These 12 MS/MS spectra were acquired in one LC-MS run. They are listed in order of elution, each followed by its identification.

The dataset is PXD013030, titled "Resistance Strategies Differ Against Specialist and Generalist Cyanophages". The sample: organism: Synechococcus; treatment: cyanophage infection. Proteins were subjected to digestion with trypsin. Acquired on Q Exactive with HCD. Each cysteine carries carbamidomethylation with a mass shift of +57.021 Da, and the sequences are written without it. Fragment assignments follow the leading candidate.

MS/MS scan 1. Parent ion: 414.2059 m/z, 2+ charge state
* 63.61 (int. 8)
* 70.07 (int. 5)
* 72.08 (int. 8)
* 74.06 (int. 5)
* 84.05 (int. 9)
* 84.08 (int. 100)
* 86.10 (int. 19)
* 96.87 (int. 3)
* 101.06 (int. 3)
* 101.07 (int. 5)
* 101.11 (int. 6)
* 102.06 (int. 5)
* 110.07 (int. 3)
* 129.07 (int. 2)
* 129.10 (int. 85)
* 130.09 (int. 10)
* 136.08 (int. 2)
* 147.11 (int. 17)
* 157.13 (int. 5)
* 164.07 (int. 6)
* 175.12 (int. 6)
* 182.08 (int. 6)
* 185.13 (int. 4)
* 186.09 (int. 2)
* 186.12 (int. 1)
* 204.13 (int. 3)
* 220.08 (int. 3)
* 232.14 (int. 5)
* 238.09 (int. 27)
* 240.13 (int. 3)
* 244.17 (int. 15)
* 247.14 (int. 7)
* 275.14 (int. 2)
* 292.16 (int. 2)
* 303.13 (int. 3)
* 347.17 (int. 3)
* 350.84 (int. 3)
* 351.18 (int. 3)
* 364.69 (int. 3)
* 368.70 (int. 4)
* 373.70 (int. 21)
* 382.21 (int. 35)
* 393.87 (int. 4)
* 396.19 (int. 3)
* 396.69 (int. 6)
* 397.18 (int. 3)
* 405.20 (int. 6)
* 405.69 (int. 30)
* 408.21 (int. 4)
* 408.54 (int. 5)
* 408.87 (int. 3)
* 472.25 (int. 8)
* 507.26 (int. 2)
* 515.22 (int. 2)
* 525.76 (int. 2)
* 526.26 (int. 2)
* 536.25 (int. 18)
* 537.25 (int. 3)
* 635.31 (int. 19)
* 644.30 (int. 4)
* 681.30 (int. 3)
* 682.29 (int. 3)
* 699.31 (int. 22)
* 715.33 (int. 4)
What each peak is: 147.11: y1, 536.25: y5, 699.31: y6, 292.16: b2, 681.30: b6, 129.10: y1-H2O, 130.09: y1-NH3, 472.25: y5-CH4SO, 635.31: y6-CH4SO, 682.29: y6-NH3, 275.14: b2-NH3, 101.11: a1, 382.21: prec-CH4SO(2+), 405.20: prec-H2O(2+), 405.69: prec-NH3(2+), 84.05: immonium Q-NH3, 84.08: immonium K-NH3, 101.07: immonium Q, 136.08: immonium Y
Top hit: KYGM[+15.9949]GQK
Posterior probability: 0.90
Also possible: none found
Modified residues: oxidation on M4; Formula: C35H58N10O11S; Precursor neutral mass: 826.397 Da

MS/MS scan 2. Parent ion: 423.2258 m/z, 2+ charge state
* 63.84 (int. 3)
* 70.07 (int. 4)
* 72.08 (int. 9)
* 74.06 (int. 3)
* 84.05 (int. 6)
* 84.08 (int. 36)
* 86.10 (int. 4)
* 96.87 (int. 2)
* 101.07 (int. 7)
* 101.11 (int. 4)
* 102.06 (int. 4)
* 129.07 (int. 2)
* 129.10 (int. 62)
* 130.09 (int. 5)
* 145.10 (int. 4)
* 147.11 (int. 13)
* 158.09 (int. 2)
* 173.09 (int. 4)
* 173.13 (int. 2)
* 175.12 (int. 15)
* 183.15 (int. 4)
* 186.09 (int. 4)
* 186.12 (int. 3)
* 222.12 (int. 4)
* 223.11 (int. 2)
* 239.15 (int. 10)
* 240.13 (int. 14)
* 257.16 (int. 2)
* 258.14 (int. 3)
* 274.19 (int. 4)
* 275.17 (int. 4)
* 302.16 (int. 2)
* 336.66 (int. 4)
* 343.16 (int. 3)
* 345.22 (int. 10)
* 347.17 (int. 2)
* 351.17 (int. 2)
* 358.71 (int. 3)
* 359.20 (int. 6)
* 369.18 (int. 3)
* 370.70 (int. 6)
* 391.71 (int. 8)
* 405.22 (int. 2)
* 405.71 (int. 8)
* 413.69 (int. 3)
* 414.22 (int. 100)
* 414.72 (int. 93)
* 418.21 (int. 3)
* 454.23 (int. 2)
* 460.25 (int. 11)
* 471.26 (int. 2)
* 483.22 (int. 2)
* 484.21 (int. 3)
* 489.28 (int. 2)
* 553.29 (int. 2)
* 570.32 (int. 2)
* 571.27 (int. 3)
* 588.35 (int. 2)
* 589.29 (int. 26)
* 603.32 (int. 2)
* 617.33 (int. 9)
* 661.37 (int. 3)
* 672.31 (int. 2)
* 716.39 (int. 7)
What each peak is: 175.12: y1, 274.19: y2, 345.22: y3, 460.25: y4, 589.29: y5, 359.20: y6(2+), 257.16: b2, 158.09: y1-NH3, 239.15: b2-H2O, 240.13: b2-NH3, 369.18: b3-NH3, 483.22: b4-H2O, 484.21: b4-NH3, 101.07: a1, 414.22: prec-H2O(2+), 414.72: prec-NH3(2+), 258.14: KE internal, 72.08: immonium V, 84.05: immonium E-H2O, 84.08: immonium K-NH3, 101.11: immonium K, 102.06: immonium E
Top hit: QKEDAVR
Posterior probability: 0.90
Also possible: none found
Modified residues: none; Formula: C34H60N12O13; Precursor neutral mass: 844.437 Da

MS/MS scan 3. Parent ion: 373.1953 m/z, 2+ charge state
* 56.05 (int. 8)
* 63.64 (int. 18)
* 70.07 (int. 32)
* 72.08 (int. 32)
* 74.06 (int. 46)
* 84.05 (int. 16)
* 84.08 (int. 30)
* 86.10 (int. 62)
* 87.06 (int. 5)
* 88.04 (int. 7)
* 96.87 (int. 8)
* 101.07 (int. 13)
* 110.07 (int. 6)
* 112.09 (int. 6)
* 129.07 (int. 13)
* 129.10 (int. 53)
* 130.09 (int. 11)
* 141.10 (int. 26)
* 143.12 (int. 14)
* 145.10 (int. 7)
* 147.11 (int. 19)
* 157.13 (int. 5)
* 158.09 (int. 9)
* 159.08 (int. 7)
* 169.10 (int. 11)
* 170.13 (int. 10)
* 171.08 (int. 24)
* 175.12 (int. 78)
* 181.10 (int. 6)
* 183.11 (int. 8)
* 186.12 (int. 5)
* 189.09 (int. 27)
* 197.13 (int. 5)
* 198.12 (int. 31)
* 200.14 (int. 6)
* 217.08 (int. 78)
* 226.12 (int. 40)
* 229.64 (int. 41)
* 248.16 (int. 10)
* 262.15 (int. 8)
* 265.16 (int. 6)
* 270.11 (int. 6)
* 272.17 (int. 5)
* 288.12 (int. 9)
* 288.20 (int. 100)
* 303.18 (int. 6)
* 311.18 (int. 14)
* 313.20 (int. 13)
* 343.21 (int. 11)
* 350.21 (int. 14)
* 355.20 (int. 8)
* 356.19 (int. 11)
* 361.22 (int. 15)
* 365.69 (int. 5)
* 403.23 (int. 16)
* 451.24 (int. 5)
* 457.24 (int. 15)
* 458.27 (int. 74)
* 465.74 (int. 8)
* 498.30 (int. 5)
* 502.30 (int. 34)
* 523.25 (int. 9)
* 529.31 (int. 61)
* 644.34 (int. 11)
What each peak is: 175.12: y1, 262.15: y2, 361.22: y3, 458.27: y4, 229.64: y4(2+), 529.31: y5, 265.16: y5(2+), 644.34: y6, 217.08: b2, 288.12: b3, 158.09: y1-NH3, 343.21: y3-H2O, 270.11: b3-H2O, 74.06: a1, 189.09: a2, 141.10: AP-CO internal, 169.10: AP internal, 197.13: PV internal, 70.07: immonium P, 72.08: immonium V, 88.04: immonium D, 112.09: immonium R-NH3
Top hit: TDAPVSR
Posterior probability: 0.99
Also possible: none found
Modified residues: none; Formula: C30H52N10O12; Precursor neutral mass: 744.376 Da

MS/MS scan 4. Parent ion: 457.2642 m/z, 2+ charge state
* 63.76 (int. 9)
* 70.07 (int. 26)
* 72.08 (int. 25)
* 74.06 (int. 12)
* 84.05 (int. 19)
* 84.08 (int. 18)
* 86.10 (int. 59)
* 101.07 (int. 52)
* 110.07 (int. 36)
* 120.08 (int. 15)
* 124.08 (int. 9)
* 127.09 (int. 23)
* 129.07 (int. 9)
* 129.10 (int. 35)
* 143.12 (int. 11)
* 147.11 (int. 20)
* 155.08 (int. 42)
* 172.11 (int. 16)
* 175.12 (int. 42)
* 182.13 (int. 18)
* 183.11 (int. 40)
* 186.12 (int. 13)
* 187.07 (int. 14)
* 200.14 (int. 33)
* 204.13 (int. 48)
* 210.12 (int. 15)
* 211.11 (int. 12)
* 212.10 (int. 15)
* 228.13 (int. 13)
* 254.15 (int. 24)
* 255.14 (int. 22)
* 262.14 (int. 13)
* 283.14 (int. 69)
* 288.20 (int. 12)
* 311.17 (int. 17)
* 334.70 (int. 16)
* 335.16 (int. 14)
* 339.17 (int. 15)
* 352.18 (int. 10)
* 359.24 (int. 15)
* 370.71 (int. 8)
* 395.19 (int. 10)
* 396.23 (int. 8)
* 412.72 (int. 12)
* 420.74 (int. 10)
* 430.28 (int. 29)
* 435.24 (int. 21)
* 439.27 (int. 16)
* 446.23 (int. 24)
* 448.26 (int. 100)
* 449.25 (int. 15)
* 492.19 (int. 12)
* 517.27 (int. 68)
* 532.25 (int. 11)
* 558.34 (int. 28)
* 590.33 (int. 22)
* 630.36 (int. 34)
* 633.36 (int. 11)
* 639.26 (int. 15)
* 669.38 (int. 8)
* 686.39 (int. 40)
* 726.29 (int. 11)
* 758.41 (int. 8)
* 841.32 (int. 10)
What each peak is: 175.12: y1, 288.20: y2, 359.24: y3, 430.28: y4, 558.34: y5, 686.39: y6, 228.13: b2, 210.12: b2-H2O, 211.11: b2-NH3, 339.17: b3-NH3, 101.07: a1, 200.14: a2, 448.26: prec-H2O(2+), 72.08: immonium V, 84.05: immonium Q-NH3, 86.10: immonium L/I
Top hit: QVQQAAIR
Posterior probability: 0.99
Also possible: none found
Modified residues: none; Formula: C38H68N14O12; Precursor neutral mass: 912.514 Da

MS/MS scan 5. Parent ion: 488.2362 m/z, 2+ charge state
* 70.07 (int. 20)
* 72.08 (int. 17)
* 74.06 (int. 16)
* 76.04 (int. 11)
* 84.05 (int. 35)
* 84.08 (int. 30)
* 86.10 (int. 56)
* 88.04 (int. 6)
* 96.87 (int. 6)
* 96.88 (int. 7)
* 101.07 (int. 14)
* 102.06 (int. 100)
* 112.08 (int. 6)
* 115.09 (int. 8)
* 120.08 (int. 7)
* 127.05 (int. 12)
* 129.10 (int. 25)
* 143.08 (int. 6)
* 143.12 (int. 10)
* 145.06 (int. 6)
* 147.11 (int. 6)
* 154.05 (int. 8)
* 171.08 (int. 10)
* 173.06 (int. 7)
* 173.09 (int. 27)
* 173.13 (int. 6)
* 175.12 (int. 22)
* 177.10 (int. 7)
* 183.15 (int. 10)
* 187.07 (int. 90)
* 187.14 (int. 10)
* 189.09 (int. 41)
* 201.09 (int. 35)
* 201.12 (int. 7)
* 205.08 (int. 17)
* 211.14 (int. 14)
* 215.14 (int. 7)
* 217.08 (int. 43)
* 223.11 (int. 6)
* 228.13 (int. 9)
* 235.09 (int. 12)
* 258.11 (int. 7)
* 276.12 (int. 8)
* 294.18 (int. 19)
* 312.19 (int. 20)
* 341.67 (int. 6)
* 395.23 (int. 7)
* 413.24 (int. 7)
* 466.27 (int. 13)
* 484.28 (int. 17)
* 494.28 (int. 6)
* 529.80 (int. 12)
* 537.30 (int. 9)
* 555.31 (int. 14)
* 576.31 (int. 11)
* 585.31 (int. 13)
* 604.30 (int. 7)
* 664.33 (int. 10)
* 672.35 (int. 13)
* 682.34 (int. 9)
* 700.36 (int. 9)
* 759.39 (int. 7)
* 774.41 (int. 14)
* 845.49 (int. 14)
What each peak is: 76.04: y1, 205.08: y2, 276.12: y3, 759.39: y8, 217.08: b2, 700.36: b7, 187.07: y2-H2O, 258.11: y3-H2O, 682.34: b7-H2O, 189.09: a2, 294.18: PLT-H2O internal, 312.19: PLT internal, 413.24: PLTT internal, 484.28: PLTTA internal, 555.31: PLTTAA internal, 70.07: immonium P, 74.06: immonium T, 84.05: immonium E-H2O, 86.10: immonium L/I, 102.06: immonium E
Top hit: SEPLTTAAEG
Posterior probability: 0.90
Also possible: none found
Modified residues: none; Formula: C40H66N10O18; Precursor neutral mass: 974.458 Da

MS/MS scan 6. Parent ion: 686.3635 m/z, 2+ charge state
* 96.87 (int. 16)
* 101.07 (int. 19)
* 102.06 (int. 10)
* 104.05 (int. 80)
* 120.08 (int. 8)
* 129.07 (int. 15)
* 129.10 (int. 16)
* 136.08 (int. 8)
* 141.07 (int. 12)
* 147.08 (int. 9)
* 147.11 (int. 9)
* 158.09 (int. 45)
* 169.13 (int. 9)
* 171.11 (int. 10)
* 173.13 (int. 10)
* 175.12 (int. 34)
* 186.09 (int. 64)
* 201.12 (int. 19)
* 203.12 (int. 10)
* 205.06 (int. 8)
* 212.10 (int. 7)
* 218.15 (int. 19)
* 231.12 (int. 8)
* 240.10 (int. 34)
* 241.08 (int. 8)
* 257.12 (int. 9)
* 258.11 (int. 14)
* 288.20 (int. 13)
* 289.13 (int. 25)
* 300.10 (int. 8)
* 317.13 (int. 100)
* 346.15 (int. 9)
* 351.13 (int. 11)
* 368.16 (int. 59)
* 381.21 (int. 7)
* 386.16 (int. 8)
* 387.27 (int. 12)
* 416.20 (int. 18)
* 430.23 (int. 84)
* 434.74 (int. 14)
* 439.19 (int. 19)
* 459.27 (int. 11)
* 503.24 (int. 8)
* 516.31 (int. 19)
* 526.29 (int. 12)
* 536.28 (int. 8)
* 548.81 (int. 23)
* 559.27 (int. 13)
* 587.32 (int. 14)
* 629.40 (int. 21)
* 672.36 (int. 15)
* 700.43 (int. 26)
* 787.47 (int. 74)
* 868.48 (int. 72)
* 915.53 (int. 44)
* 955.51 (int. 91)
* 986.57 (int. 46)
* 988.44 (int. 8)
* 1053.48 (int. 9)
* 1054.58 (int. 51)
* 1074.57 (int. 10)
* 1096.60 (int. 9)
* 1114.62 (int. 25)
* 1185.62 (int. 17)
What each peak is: 175.12: y1, 288.20: y2, 387.27: y3, 516.31: y4, 629.40: y5, 700.43: y6, 787.47: y7, 915.53: y8, 986.57: y9, 1114.62: y10, 258.11: b2, 386.16: b3, 158.09: y1-NH3, 1096.60: y10-H2O, 548.81: y10-H2O(2+), 240.10: b2-H2O, 241.08: b2-NH3, 368.16: b3-H2O, 439.19: b4-H2O, 102.06: a1, 101.07: immonium Q
Top hit: EQQAQSALEVIR
Posterior probability: 0.99
Also possible: none found
Modified residues: none; Formula: C57H98N18O21; Precursor neutral mass: 1370.712 Da
Looks chimeric with: NAMVSPVLEPDAK/2 at m/z 685.85, with 147.11: y1, 186.09: b2, 218.15: y2, 317.13: b3, 416.20: b4, 430.23: y4, 559.27: y5, 672.36: y6, 868.48: y8, 955.51: y9, 1054.58: y10, 1185.62: y11

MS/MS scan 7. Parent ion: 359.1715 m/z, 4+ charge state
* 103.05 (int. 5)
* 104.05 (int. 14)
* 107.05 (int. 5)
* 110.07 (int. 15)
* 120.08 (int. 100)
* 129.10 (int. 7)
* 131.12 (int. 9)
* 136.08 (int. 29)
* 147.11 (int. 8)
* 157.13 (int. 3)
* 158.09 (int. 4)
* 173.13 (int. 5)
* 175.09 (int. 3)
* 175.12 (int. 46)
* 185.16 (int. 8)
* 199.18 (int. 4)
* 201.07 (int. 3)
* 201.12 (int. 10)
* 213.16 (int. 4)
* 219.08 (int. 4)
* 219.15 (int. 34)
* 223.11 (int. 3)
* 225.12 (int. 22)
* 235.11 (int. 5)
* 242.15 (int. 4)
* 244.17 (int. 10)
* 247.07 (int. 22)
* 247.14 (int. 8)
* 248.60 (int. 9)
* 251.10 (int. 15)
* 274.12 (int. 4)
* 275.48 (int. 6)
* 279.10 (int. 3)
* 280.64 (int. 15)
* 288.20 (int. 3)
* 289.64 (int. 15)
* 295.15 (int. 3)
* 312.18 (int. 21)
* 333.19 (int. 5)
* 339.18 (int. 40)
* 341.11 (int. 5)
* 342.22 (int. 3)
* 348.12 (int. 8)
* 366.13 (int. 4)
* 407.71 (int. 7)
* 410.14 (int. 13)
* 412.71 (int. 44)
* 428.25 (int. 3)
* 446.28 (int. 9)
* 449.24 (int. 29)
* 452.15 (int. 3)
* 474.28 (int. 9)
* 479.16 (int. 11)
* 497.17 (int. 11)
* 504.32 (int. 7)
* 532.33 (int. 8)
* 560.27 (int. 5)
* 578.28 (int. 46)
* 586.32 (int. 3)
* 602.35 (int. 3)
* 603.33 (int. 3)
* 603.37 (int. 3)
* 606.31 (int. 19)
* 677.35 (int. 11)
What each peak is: 175.12: y1, 312.18: y2, 449.24: y3, 225.12: y3(2+), 578.28: y4, 289.64: y4(2+), 677.35: y5, 339.18: y5(2+), 412.71: y6(2+), 275.48: y6(3+), 247.07: b2, 410.14: b3, 497.17: b4, 158.09: y1-NH3, 295.15: y2-NH3, 560.27: y4-H2O, 280.64: y4-H2O(2+), 479.16: b4-H2O, 219.08: a2, 173.13: SL-CO internal, 201.12: SL internal, 219.15: FV-CO internal, 223.11: YS-CO internal, 247.14: FV internal, 251.10: YS internal, 279.10: DY internal, 348.12: DYS-H2O internal, 366.13: DYS internal, 104.05: immonium M, 110.07: immonium H, 120.08: immonium F, 136.08: immonium Y
Top hit: MDYSLFVEHHR
Posterior probability: 0.99
Also possible: none found
Modified residues: none; Formula: C64H92N18O18S; Precursor neutral mass: 1432.657 Da

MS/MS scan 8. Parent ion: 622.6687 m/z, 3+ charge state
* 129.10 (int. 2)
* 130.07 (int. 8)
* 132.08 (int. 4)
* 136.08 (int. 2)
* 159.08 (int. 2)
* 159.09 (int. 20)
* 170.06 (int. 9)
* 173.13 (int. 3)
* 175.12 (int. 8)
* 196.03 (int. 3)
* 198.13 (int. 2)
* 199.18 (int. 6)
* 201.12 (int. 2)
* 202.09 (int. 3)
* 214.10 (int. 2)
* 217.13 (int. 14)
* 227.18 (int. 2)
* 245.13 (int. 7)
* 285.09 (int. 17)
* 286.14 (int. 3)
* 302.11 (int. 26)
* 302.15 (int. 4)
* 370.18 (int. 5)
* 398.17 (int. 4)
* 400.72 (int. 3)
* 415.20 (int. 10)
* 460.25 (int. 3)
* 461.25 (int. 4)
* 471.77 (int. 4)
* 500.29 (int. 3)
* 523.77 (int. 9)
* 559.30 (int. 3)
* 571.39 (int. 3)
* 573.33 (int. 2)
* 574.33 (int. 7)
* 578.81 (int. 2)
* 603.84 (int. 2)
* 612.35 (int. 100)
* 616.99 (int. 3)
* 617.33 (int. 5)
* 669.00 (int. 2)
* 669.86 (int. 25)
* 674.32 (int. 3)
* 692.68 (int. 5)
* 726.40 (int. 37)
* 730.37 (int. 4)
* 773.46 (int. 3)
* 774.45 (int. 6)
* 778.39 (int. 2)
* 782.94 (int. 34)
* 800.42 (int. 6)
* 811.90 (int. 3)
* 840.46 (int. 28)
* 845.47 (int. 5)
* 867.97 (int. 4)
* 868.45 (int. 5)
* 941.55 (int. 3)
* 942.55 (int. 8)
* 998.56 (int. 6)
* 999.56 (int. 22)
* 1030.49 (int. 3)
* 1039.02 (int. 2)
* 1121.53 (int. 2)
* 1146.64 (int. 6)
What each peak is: 175.12: y1, 461.25: y4, 574.33: y5, 800.42: y7, 400.72: y7(2+), 612.35: y11(2+), 669.86: y12(2+), 726.40: y13(2+), 782.94: y14(2+), 840.46: y15(2+), 302.11: b2, 415.20: b3, 603.84: y11-NH3(2+), 616.99: prec-NH3(3+), 159.08: AS internal, 199.18: II-CO internal, 227.18: II internal, 159.09: immonium W, 617.33: prec-NH3(3+) iso1
Top hit: WDIIDPARVPEIASQR
Posterior probability: 0.99
Also possible: none found
Modified residues: none; Formula: C83H132N24O25; Precursor neutral mass: 1864.984 Da
Looks chimeric with: PFGPASLLGVER/2 at m/z 621.85, with 245.13: b2, 302.15: b3, 460.25: y4, 573.33: y5, 941.55: y9, 998.56: y10

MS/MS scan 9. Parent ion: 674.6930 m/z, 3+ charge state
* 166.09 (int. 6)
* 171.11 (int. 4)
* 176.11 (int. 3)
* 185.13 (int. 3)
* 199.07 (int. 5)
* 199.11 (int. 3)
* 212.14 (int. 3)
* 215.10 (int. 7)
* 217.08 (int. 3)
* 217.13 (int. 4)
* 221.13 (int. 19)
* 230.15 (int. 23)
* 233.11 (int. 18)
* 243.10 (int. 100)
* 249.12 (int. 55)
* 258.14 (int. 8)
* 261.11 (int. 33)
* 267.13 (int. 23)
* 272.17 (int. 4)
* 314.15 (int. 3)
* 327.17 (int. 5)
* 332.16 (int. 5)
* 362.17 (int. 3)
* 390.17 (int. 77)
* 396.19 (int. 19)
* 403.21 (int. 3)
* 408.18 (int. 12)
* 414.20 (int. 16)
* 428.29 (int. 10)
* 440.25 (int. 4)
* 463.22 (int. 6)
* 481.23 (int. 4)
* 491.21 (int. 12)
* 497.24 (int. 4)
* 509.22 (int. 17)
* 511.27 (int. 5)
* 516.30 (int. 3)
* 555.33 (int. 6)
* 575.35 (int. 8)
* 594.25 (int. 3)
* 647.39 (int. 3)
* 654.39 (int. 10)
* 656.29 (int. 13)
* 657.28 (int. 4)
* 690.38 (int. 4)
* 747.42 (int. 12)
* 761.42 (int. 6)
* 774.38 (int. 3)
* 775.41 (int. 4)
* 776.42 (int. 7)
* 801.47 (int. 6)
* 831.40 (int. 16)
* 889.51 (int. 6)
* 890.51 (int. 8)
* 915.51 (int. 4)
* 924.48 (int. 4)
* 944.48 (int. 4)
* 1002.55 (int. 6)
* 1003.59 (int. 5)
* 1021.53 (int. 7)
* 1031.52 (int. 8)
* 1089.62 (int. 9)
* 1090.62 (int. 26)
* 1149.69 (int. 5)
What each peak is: 272.17: y2, 403.21: y3, 516.30: y4, 774.38: y6, 831.40: y7, 944.48: y8, 1031.52: y9, 747.42: b7, 924.48: b17(2+)
Top hit: ITHGPLQPFSIGEEIMPR
Posterior probability: 0.90
Also possible: none found
Modified residues: none; Formula: C91H144N24O26S; Precursor neutral mass: 2021.057 Da

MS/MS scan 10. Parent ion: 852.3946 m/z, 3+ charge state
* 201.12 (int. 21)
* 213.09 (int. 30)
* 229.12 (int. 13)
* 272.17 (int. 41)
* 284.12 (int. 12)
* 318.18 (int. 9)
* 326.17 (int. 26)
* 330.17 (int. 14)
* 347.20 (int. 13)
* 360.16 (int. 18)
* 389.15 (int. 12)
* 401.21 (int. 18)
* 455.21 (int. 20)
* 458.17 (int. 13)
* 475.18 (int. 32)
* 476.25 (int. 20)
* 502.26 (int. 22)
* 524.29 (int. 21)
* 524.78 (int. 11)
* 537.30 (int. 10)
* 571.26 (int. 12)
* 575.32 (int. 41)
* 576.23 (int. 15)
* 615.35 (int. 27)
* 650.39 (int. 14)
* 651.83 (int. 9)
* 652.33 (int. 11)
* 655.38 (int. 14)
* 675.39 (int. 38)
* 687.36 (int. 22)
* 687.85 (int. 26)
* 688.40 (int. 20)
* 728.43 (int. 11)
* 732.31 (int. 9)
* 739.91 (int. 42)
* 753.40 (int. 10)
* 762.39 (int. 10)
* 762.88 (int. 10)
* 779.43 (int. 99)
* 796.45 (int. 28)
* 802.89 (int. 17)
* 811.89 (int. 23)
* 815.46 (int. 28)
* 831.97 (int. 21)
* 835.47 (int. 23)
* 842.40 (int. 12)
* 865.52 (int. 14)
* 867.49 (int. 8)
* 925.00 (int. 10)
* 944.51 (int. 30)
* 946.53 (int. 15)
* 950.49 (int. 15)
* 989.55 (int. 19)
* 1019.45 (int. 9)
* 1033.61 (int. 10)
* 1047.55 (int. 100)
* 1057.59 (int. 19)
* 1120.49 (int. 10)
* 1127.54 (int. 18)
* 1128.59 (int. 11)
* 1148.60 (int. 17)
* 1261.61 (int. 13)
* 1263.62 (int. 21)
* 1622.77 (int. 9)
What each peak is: 347.20: y3, 476.25: y4, 575.32: y5, 688.40: y6, 835.47: y7, 950.49: y8, 1047.55: y9, 1148.60: y10, 1263.62: y11, 1622.77: y14, 811.89: y14(2+), 229.12: b2, 389.15: b3, 802.89: y14-H2O(2+), 458.17: b4-H2O, 571.26: b5-H2O, 201.12: a2, 284.12: GEP internal, 360.16: PDF internal, 475.18: PDFD internal, 576.23: PDFDT internal
Top hit: DICSLSAGEPDFDTPDFIVEATR
Posterior probability: 0.99
Also possible: none found
Modified residues: only the fixed ones; Formula: C110H167N27O41S; Precursor neutral mass: 2554.162 Da

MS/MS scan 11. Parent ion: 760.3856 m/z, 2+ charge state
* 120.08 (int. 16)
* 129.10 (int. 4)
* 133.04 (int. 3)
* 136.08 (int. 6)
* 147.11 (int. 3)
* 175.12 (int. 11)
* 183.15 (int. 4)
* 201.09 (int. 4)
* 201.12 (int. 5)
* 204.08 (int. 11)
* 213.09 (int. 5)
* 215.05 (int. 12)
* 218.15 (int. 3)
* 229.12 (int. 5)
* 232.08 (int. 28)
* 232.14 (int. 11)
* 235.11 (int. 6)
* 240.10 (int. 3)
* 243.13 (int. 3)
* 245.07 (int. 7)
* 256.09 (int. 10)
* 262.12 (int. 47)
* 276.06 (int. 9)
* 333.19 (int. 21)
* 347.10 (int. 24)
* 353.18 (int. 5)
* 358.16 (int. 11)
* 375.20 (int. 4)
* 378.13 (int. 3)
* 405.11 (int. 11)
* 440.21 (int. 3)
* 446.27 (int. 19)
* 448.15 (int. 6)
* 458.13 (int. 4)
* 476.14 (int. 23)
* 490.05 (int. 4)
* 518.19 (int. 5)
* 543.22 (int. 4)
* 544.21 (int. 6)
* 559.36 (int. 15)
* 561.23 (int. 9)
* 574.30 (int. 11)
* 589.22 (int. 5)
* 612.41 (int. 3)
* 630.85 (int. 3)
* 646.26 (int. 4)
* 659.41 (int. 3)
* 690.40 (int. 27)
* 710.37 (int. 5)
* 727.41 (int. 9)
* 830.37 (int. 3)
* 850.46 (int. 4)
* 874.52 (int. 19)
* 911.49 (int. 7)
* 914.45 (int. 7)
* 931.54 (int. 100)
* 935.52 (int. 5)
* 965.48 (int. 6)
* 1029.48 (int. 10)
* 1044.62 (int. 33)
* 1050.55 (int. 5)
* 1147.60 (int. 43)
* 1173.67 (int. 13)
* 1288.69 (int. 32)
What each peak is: 175.12: y1, 232.14: y2, 333.19: y3, 446.27: y4, 559.36: y5, 690.40: y6, 874.52: y8, 931.54: y9, 1044.62: y10, 1173.67: y11, 1288.69: y12, 232.08: b2, 347.10: b3, 476.14: b4, 589.22: b5, 646.26: b6, 830.37: b8, 458.13: b4-H2O, 204.08: a2, 448.15: a4, 561.23: a5, 243.13: EL internal, 276.06: CD internal, 358.16: DEL internal, 405.11: CDE internal, 518.19: CDEL internal, 133.04: immonium C(cam)
Top hit: ACDELGLAMLLTGR
Posterior probability: 0.99
Also possible: none found
Modified residues: only the fixed ones; Formula: C63H110N18O21S2; Precursor neutral mass: 1518.757 Da

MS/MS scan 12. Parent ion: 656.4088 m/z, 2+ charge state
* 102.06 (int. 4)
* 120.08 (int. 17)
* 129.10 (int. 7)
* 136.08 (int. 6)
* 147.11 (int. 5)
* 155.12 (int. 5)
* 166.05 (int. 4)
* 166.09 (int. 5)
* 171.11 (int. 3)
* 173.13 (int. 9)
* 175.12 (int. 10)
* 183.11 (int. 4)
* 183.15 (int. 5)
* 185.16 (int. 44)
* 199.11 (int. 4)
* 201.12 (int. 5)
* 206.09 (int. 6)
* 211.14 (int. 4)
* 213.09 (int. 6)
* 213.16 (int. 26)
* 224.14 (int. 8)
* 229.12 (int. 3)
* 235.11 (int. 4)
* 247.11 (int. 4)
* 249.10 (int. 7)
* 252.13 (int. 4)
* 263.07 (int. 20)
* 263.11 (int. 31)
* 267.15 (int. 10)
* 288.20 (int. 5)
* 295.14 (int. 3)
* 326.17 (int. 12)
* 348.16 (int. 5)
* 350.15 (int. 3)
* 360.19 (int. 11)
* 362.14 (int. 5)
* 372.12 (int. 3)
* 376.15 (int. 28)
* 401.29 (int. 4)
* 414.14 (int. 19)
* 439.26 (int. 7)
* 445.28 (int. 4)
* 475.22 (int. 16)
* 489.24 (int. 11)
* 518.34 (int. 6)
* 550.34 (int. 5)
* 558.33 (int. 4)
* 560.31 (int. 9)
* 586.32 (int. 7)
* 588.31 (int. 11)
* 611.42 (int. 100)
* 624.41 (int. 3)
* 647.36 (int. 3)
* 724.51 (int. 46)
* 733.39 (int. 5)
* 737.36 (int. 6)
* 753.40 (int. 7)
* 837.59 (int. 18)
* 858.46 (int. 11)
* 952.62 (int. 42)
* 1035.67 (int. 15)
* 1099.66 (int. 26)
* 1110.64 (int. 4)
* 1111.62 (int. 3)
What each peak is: 175.12: y1, 288.20: y2, 401.29: y3, 611.42: y5, 724.51: y6, 837.59: y7, 952.62: y8, 1099.66: y9, 550.34: y9(2+), 213.16: b2, 360.19: b3, 475.22: b4, 588.31: b5, 518.34: y9-CH4SO(2+), 185.16: a2, 560.31: a5, 624.41: prec-CH4SO(2+), 183.15: LP-CO internal, 201.12: DL-CO internal, 211.14: LP internal, 229.12: DL internal, 247.11: VM[+15.9949] internal, 263.07: M[+15.9949]D internal, 362.14: VM[+15.9949]D internal, 376.15: M[+15.9949]DL internal, 439.26: DLLP internal, 489.24: M[+15.9949]DLL internal
Top hit: LVM[+15.9949]DLLPLLLR
Posterior probability: 0.99
Also possible: none found
Modified residues: oxidation on M3; Formula: C61H110N14O15S; Precursor neutral mass: 1310.803 Da